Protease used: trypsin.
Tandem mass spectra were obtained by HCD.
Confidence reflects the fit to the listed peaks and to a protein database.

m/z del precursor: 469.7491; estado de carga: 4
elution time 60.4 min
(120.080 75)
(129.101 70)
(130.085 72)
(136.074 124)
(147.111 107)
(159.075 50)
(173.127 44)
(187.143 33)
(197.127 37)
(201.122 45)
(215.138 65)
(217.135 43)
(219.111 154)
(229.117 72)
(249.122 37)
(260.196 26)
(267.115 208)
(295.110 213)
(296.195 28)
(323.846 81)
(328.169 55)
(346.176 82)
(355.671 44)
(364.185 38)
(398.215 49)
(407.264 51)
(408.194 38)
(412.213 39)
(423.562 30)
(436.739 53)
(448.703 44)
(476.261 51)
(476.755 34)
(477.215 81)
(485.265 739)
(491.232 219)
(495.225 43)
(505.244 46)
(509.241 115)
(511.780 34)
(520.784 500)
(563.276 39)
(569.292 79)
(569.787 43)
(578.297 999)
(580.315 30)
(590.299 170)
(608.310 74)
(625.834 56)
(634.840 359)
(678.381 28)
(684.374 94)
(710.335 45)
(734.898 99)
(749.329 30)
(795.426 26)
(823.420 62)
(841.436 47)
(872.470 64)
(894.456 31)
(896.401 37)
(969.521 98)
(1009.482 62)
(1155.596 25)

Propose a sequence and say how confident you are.
* YMITVIDAPGHRDFIK (0.99)

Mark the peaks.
[(578.297, "y10^2"), (485.265, "y8^2"), (520.784, "y9^2"), (634.840, "y11^2"), (491.232, "b4-H2O"), (295.110, "b2"), (267.115, "a2"), (590.299, "b5-H2O"), (136.074, "imm. Y"), (509.241, "b4"), (147.111, "y1"), (734.898, "y13^2"), (969.521, "y8"), (684.374, "y12^2"), (346.176, "MIT internal"), (323.846, "y8^3"), (569.292, "y10-H2O^2"), (120.080, "imm. F"), (608.310, "b5"), (130.085, "y1-NH3"), (229.117, "ID internal"), (129.101, "y1-H2O"), (215.138, "IT internal"), (872.470, "y7"), (625.834, "y11-H2O^2"), (328.169, "MIT-H2O internal"), (436.739, "y7^2"), (407.264, "y3"), (476.261, "y8-H2O^2"), (201.122, "TV internal"), (710.335, "PGHRDF internal"), (173.127, "TV-CO internal"), (569.787, "y10-NH3^2"), (408.194, "b3"), (197.127, "IT-H2O internal"), (511.780, "y9-H2O^2"), (476.755, "y8-NH3^2"), (187.143, "IT-CO internal"), (423.562, "y11^3"), (580.315, "a5"), (260.196, "y2"), (1155.596, "y10")]

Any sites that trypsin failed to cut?
Cleavage was missed after R12, for a total of 1.

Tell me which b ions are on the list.
b2, b3, b4 and b5.

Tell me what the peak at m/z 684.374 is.
The peak at m/z 684.374 belongs to y12^2, i.e. the last 12 residues (VIDAPGHRDFIK), charge 2+.

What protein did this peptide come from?
Elongation factor 1-alpha (Rt10032_c19g6138, A0A511KP50, Rhodotorula toruloides), residues 85 to 100 (shared; other genes: 3).